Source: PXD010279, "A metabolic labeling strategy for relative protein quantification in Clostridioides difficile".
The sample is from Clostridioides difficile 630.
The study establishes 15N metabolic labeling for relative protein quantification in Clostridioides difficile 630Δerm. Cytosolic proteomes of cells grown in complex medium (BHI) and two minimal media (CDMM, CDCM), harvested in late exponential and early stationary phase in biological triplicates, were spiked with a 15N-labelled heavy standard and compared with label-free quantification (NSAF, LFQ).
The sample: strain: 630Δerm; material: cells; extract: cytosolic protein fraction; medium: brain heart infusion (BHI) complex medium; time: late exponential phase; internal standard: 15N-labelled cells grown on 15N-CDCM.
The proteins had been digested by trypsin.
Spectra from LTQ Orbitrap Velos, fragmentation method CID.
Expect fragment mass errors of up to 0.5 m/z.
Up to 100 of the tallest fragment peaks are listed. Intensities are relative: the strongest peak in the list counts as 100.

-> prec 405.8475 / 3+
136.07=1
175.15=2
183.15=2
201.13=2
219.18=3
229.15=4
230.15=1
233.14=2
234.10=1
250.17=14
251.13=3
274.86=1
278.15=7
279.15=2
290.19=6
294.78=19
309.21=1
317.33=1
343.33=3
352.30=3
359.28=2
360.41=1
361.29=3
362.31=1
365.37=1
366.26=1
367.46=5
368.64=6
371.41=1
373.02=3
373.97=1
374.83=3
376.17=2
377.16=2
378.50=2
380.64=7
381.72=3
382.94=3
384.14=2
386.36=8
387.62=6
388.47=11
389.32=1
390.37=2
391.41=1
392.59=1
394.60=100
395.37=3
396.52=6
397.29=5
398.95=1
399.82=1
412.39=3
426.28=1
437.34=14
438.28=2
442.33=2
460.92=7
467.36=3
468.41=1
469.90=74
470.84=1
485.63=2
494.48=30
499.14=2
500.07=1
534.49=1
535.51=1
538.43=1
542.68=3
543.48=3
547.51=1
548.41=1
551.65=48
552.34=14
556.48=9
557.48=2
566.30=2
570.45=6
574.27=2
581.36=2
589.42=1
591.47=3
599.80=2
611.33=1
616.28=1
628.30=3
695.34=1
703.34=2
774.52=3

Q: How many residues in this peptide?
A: Length: 9 residues.

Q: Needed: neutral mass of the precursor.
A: Neutral mass: 1214.521 Da; formula: (m/z − 1.00728) × 3.

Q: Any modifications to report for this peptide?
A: No, nothing to report.

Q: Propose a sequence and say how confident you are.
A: NYDKEEFDR, 0.99

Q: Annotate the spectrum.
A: y2 at 290.19; y3 at 437.34; y4 at 566.30; y6++ at 412.39; y7++ at 469.90; y8++ at 551.65; b2 at 278.15; b6++ at 390.37; a2 at 250.17; y3 iso1 at 438.28

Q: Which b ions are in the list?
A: b2 and b6.

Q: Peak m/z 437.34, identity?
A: m/z 437.34 is identified as y3, representing the last 3 residues (FDR), charge 1+.